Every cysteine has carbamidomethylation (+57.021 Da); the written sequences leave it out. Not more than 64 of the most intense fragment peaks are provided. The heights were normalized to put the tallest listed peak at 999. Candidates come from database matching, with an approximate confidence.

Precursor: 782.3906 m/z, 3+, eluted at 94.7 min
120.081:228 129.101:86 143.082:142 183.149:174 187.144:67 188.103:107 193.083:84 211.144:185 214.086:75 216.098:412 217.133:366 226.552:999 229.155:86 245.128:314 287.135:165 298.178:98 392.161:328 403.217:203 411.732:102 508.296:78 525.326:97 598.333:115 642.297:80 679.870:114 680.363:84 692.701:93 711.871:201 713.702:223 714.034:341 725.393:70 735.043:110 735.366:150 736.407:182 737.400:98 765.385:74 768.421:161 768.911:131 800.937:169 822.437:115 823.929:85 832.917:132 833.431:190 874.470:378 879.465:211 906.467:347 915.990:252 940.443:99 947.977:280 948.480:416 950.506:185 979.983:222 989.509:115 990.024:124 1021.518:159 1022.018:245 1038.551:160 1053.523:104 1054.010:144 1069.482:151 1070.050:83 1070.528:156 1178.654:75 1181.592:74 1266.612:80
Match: AAPFM(ox)FELYGM(ox)FVNAVPRPR (confidence 90%)
Modified residues: oxidation on M5 and oxidation on M11; Chemical formula: C109H161N27O27S2; Precursor error: +0.1 ppm; Explained intensity: 24%
Annotated peaks: y4 at 525.326, y12 2+ at 711.871, y13 2+ at 768.421, y15 2+ at 906.467, y16 2+ at 979.983, y17 2+ at 1053.523, b2 at 143.082, y4-NH3 at 508.296, y12-CH4SO 2+ at 679.870, y13-CH4SO 2+ at 736.407, y14-H2O 2+ at 823.929, y15-CH4SO 2+ at 874.470, y17-CH4SO 2+ at 1021.518, imm(F) at 120.081, y17-CH4SO 2+ isotope at 1022.018

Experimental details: The material is from Fervidobacterium changbaicum. Recorded for this sample: strain: CBS-1; genome: CP026721. Digestion protease: trypsin. Spectra from Orbitrap Exploris 480.